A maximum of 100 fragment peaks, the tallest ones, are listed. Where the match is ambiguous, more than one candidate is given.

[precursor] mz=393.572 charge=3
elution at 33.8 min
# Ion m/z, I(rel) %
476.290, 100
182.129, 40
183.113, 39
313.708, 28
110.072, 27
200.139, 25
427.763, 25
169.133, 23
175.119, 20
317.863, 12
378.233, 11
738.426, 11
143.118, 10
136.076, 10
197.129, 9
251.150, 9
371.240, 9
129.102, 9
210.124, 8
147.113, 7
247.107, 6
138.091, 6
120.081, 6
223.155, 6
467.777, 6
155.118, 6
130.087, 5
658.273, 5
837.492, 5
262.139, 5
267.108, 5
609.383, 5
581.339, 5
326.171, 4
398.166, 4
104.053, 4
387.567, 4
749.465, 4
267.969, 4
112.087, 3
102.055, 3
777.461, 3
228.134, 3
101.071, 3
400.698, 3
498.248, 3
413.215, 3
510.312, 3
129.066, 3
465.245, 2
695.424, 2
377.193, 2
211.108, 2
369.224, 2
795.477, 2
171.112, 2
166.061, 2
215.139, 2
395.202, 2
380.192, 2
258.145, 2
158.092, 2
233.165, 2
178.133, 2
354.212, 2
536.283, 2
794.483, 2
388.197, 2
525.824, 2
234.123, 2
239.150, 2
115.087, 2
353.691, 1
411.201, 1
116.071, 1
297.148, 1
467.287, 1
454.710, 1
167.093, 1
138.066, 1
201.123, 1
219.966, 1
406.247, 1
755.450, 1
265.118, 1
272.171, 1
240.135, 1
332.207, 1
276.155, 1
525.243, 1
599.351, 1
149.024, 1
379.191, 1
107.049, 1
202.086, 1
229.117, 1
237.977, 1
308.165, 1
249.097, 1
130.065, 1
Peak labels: y1 (175.119) | y3 (371.240) | y5^2+ (313.708) | y6 (755.450) | y6^2+ (378.233) | y7^2+ (427.763) | y8^2+ (476.290) | y8^3+ (317.863) | y9^2+ (525.824) | b2 (228.134) | y1-NH3 (158.092) | y3-NH3 (354.212) | y4-NH3 (510.312) | y5-NH3 (609.383) | y6-NH3 (738.426) | y6-H2O^2+ (369.224) | y7-NH3 (837.492) | y8-H2O^2+ (467.287) | y8-NH3^2+ (467.777) | b2-H2O (210.124) | b2-NH3 (211.108) | b4-H2O (406.247) | a1 (101.071) | a2 (200.139) | precursor-H2O^3+ (387.567) | int(VP-CO) (169.133) | int(VP) (197.129) | int(VE-CO) (201.123) | int(VE) (229.117) | int(PVE) (326.171) | int(PVEVR) (581.339) | Imm-E (102.055) | Imm-R-NH3 (112.087)
Leading candidate: QVPVEVRPVR (99%)
Mods: none
Cleavages seen: 7 of 9
Precursor neutral mass: 1177.694 Da
Order taken from the database: V6-R7, P8-V9

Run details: The proteins underwent trypsin digestion. Acquired on Q Exactive HF with HCD.